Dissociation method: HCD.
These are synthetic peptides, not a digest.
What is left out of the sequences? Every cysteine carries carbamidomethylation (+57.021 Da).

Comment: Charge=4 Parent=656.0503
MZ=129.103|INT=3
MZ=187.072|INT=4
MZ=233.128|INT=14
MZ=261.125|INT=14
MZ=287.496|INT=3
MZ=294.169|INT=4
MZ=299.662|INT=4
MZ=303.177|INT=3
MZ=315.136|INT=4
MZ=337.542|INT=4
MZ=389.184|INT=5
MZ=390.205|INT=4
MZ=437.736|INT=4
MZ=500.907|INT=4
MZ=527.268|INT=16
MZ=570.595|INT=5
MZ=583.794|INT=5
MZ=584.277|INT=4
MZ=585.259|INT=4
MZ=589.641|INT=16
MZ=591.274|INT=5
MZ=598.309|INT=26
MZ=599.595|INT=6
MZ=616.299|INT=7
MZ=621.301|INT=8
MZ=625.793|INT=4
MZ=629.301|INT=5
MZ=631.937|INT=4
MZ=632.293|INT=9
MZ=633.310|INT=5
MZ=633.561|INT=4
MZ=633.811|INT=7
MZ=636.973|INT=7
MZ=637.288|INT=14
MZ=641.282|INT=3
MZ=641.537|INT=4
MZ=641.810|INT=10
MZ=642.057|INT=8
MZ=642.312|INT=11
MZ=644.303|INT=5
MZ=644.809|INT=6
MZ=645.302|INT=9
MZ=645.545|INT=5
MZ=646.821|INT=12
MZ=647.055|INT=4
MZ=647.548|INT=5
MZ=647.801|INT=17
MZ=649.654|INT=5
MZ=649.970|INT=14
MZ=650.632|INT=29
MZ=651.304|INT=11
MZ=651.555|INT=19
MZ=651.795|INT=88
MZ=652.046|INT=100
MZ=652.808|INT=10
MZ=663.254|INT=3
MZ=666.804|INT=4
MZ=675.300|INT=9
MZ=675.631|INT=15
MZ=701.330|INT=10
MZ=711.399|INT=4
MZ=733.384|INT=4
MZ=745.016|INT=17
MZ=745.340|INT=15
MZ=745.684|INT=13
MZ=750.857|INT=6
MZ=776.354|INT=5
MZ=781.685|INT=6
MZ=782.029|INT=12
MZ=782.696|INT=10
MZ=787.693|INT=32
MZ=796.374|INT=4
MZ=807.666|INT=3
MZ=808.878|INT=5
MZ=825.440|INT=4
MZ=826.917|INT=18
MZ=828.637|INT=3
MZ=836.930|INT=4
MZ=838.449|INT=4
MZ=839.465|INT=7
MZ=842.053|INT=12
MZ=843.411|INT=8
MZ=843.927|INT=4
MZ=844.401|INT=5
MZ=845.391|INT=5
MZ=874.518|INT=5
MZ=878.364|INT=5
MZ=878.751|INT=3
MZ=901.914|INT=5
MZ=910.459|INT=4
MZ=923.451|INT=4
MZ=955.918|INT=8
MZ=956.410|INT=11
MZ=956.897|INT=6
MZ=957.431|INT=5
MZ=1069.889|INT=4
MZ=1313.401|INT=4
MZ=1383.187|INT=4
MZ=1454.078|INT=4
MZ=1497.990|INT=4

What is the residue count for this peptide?
22 residues.

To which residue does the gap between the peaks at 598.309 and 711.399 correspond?
The gap amounts to 113.090; the matching residue is leucine or isoleucine (L/I) at residue mass 113.084.

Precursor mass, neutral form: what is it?
2620.172 Da, where the mass equals 4 times (m/z − 1.00728).

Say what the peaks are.
ion	m/z
y2 +QR	303.177
y4 +SH	527.268
y5 +A	598.309
y5(2+)	299.662
y6 +L	711.399
y7 +N	825.440
y11(2+)	621.301
y12(2+) +C	701.330
y13(2+) +V	750.857
y13(3+)	500.907
y15(2+) +GK	843.411
y19(3+)	745.016
y20(3+) +Q	787.693
y21(3+) +Y	842.053
b2 +PY	261.125
b3 +Q	389.184
b5 +CN	663.254
b6 +I	776.354
b16(2+)	955.918
a2	233.128
precursor-18(4+)	651.555
precursor-17(4+)	651.795
precursor-17(4+) M+1	652.046

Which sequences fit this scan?
PYQCNICGKVCSQNSNLASHQR (confidence 0.99)